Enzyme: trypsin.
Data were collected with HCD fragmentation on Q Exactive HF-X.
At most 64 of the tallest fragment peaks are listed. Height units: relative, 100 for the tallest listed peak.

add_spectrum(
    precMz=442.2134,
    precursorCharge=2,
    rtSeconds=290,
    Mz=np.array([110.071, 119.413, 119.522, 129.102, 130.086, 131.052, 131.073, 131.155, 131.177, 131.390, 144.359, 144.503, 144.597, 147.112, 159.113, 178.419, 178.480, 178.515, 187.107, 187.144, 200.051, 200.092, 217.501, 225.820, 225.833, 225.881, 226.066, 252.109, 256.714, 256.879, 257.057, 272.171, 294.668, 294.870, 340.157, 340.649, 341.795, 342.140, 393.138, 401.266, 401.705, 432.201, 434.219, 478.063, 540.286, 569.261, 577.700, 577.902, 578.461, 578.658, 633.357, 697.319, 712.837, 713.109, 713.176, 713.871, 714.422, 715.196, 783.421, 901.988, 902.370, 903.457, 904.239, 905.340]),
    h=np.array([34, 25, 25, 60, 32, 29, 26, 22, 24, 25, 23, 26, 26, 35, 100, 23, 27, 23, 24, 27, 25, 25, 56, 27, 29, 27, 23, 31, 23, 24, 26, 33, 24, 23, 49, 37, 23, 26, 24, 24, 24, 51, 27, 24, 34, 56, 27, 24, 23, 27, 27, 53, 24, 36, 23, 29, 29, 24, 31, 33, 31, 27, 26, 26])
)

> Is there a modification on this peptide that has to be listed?
Yes. Modification entry: carbamidomethylation on C5.

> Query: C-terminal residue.
Arginine, i.e. R.

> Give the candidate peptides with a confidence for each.
SVQHC(cam)PR
Probability: 0.98

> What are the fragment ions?
imm. H 110.071, a2+ 159.113, b2+ 187.107, y2+ 272.171, y5-NH3++ 340.649, y3+ 432.201, b4-H2O+ 434.219, y4+ 569.261, y5+ 697.319

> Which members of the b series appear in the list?
b2.

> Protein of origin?
Pre-mrna splicing factor prp1 (A0A0F7SP23), residues 579 to 585.

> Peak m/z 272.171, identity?
The peak at m/z 272.171 is the ion y2+, which here means the last 2 residues (PR), charge 1+.